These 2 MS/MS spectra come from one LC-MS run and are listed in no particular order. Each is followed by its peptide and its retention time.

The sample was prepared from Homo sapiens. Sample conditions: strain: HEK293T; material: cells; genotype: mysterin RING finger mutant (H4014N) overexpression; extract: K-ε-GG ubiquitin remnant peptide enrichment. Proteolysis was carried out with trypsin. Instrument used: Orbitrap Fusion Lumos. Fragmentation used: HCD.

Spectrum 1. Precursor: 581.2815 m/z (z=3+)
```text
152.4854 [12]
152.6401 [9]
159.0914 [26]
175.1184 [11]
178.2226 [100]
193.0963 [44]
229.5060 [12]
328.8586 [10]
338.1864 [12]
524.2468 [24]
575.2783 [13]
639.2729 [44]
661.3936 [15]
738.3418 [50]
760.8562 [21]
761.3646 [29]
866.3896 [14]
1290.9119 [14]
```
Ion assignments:
* 175.12 = y_1 +R
* 338.19 = y_2 +Y
* 524.25 = y_4 +GE
* 639.27 = y_5 +D
* 738.34 = y_6 +V
* 866.39 = y_7 +Q
* 575.28 = parent-H2O^3
* 159.09 = immonium W
Interpretation: SK(gg)FVNWQVDGEYR [99%]
Eluted at 61.6 min

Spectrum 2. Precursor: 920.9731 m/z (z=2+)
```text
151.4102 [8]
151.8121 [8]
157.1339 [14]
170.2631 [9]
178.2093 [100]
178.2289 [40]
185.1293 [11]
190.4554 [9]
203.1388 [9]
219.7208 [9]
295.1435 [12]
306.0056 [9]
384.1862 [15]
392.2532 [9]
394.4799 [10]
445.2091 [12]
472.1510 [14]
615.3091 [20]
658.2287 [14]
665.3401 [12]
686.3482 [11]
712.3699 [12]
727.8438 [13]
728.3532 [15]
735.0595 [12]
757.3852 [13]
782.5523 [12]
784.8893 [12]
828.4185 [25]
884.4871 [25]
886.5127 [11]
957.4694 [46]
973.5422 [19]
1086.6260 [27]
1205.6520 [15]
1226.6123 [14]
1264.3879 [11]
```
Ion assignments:
* 203.14 = y_2 +LA
* 884.49 = y_10
* 445.21 = b_3 +DSK(gg)
* 615.31 = b_5 +GL
* 686.35 = b_6 +A
* 757.39 = b_7 +A
* 828.42 = b_8 +A
* 957.47 = b_9 +E
* 1226.61 = b_12 +PTA
* 727.84 = b_15^2 +NGG
* 185.13 = y_2-H2O
* 384.19 = int(PTAN)
Interpretation: DSK(gg)GLAAAEPTANGGLALA [99%]
Eluted at 71.5 min